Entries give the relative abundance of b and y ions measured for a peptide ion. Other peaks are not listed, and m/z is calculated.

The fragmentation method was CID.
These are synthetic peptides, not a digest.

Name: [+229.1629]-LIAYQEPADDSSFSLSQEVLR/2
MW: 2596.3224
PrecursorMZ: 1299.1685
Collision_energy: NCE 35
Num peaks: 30
456.338 22 b2
516.314 1 y4
527.375 28 b3
684.344 4 y12^2
690.439 29 b4
731.405 11 y6
818.497 36 b5
825.902 2 y15^2
844.489 4 y7
931.521 8 y8
947.540 72 b6
1044.593 1 b7
1071.503 1 y19^2
1078.589 7 y9
1115.630 3 b8
1128.045 6 y20^2
1165.621 14 y10
1230.657 29 b9
1252.653 71 y11
1345.684 26 b10
1367.680 61 y12
1432.716 4 b11
1482.707 7 y13
1553.744 2 y14
1650.797 100 y15
1666.816 3 b13
1753.848 2 b14
1779.840 8 y16
1866.932 6 b15
1907.898 6 y17

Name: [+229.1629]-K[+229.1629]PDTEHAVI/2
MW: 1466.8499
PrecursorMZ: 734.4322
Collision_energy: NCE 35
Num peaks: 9
439.266 3 y4
515.303 4 b5^2
583.832 35 b6^2
587.428 8 b1
619.351 91 b7^2
669.357 100 y6
799.508 13 b3
881.436 5 y8
1029.598 5 b5

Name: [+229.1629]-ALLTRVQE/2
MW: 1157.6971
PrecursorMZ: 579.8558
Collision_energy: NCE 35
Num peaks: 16
276.119 5 y2
301.207 45 b1
375.187 9 y3
392.766 77 b5^2
414.291 47 b2
429.756 1 y7^2
442.300 19 b6^2
506.329 100 b7^2
527.375 71 b3
531.289 9 y4
628.423 25 b4
632.336 27 y5
745.420 45 y6
784.524 9 b5
858.504 65 y7
883.593 5 b6

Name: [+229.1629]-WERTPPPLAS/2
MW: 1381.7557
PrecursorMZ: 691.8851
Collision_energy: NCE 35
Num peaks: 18
387.224 4 y4
416.250 5 b1
419.743 3 y8^2
484.277 16 y5
498.777 26 b6^2
545.292 17 b2
547.303 32 b7^2
581.329 51 y6
603.845 90 b8^2
639.364 100 b9^2
682.377 2 y7
701.393 9 b3
802.441 22 b4
838.478 10 y8
899.494 2 b5
967.521 8 y9
996.546 1 b6
1206.683 4 b8

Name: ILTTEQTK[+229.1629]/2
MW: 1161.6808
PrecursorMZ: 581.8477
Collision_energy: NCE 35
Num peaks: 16
227.175 14 b2
328.223 14 b3
367.716 6 y4^2
376.276 89 y1
418.240 3 y5^2
429.271 9 b4
468.764 95 y6^2
477.323 87 y2
525.306 21 y7^2
558.313 58 b5
605.382 100 y3
686.372 31 b6
734.425 38 y4
787.420 24 b7
835.472 35 y5
936.520 32 y6